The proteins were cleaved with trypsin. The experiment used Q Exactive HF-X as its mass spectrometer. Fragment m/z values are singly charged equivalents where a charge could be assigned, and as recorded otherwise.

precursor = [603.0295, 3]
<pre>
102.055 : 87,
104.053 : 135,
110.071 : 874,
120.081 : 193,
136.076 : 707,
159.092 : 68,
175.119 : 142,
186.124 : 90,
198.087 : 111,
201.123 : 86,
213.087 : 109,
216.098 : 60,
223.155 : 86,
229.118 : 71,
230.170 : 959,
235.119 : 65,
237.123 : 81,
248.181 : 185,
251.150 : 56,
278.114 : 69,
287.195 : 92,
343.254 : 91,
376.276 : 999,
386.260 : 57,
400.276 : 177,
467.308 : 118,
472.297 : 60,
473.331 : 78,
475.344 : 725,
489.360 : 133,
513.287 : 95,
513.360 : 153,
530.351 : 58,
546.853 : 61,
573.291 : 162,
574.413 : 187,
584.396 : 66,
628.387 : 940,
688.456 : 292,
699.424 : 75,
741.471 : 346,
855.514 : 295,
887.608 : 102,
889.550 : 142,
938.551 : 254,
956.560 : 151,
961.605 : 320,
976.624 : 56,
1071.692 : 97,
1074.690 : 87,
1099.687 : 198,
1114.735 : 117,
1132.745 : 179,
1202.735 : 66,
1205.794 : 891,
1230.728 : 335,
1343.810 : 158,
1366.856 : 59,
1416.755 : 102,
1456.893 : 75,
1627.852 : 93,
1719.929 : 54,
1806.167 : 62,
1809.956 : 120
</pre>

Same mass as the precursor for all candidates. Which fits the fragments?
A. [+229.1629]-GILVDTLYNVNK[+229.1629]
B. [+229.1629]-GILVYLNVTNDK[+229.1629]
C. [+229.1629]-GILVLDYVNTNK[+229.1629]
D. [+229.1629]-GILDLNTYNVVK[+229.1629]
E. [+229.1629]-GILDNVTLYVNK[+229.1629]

Result: D, [+229.1629]-GILDLNTYNVVK[+229.1629]. Compare the matched b and y ions: 4 for A, 5 for B, 4 for C, 11 for D and 5 for E.

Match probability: 99%
Assigned peaks: y1 +K[+229.1629] at 376.276, y2 +V at 475.344, y3 +V at 574.413, y4 +N at 688.456, b1 +[+229.1629]-G at 287.195, b2 +I at 400.276, b3 +L at 513.360, b4 +D at 628.387, b5 +L at 741.471, b6 +N at 855.514, b7 +T at 956.560, b7-18 at 938.551, internal NT-18 at 198.087, internal LD-28 at 201.123, internal NT at 216.098, internal LD at 229.118, internal YN at 278.114, imm(Y) at 136.076, tag ion at 230.170